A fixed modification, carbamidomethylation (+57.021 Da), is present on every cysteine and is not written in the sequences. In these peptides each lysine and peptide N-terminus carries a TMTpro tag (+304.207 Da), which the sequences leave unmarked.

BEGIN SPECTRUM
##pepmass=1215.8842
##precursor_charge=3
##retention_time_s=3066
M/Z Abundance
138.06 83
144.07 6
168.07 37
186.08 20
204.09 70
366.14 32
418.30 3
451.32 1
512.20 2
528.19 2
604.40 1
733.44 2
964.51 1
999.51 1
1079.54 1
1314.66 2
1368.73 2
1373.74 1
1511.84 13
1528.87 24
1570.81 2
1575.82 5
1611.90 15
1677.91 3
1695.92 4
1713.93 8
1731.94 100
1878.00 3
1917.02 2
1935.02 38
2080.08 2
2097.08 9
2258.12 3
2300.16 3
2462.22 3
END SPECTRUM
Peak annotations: 451.32 y1, 418.30 b1, 604.40 b3, 733.44 b4, 964.51 b6, 138.06 oxonium HexNAc fragment, 144.07 oxonium HexNAc fragment, 168.07 oxonium HexNAc-2H2O, 186.08 oxonium HexNAc-H2O, 204.09 oxonium HexNAc, 366.14 oxonium HexHexNAc, 528.19 oxonium Hex2HexNAc, 1528.87 Y0, 1731.94 Y1, 1935.02 Y2, 2097.08 Y3
Sequence: LSVECANK plus an N-glycan near 2117 Da; its composition is open - fairly confident

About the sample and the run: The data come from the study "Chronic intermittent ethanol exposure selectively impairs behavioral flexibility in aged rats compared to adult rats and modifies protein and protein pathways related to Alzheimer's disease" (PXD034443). This sample is of Rattus norvegicus origin. Sample details: material: hippocampus; time: young adult (8 weeks old at start); tmt mix: ethanol gavage and water gavage rats; fraction: 3. Proteins were cut into peptides with trypsin. What were the spectra measured on? Q Exactive HF.